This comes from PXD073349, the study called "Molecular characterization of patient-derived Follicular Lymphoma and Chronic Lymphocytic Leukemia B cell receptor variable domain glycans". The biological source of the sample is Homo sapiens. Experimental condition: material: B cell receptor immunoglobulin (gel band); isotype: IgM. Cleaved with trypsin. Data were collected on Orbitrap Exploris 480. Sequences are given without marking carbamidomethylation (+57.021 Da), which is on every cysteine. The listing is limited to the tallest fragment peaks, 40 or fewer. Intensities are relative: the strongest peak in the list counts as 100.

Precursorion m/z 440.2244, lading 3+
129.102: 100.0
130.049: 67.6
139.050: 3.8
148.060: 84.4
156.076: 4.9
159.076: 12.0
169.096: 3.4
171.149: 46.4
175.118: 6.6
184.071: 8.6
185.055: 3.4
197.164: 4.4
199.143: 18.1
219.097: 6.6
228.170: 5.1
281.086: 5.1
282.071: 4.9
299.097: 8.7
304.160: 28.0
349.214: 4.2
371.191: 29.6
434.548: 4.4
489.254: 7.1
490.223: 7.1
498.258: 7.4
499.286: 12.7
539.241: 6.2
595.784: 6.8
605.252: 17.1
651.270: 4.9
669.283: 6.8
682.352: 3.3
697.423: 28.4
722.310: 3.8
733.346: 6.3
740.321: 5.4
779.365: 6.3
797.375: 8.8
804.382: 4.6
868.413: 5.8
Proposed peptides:
* KLDSAAKDADER - 0.99
PTMs: none
Chemical formula: C53H91N17O22
Calculated monoisotopic mass: 1317.6525 Da
Explained intensity: 16%
Backbone bonds with an ion: 8 of 11
Species: Homo sapiens
Precursor neutral mass: 1317.651 Da
Order not shown by the fragments: D3-A5, A9-D10
What each peak is:
129.102: 100.0 none
130.049: 67.6 none
139.050: 3.8 none
148.060: 84.4 none
156.076: 4.9 none
159.076: 12.0 none
169.096: 3.4 none
171.149: 46.4 none
175.118: 6.6 y1
184.071: 8.6 none
185.055: 3.4 none
197.164: 4.4 none
199.143: 18.1 none
219.097: 6.6 none
228.170: 5.1 none
281.086: 5.1 none
282.071: 4.9 none
299.097: 8.7 none
304.160: 28.0 y2
349.214: 4.2 none
371.191: 29.6 none
434.548: 4.4 precursor-NH3+++
489.254: 7.1 none
490.223: 7.1 y4
498.258: 7.4 b5-NH3
499.286: 12.7 none
539.241: 6.2 y10++
595.784: 6.8 y11++
605.252: 17.1 y5
651.270: 4.9 none
669.283: 6.8 none
682.352: 3.3 none
697.423: 28.4 none
722.310: 3.8 none
733.346: 6.3 y6
740.321: 5.4 none
779.365: 6.3 none
797.375: 8.8 none
804.382: 4.6 y7
868.413: 5.8 none